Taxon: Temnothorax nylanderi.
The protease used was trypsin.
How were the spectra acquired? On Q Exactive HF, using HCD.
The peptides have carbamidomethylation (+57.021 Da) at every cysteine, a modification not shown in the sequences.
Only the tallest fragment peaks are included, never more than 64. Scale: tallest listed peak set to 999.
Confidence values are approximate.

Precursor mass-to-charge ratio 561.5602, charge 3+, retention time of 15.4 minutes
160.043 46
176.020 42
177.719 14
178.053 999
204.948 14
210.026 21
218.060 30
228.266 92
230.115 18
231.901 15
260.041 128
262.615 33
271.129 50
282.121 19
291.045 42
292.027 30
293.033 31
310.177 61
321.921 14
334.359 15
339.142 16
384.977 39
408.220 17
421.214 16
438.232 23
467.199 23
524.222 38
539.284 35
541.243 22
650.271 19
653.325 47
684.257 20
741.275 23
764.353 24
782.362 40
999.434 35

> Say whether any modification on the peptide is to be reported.
No modifications to list.

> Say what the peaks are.
310.177: y2 +YK
438.232: y3 +Q
539.284: y4 +T
653.325: y5 +N
782.362: y6 +E
999.434: y8 +GC
282.121: b3 +GSH
339.142: b4 +G
467.199: b5 +Q
524.222: b6 +G
262.615: b6++
684.257: b7 +C
741.275: b8 +G
421.214: y3-NH3
764.353: y6-H2O

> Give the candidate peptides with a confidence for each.
GSHGQGCGCENTQYK, very high

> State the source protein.
Papilin isoform X1 (LOC112468935, A0A6J1RH68, Temnothorax curvispinosus), residues 1545 to 1559 (shared; other genes: 1).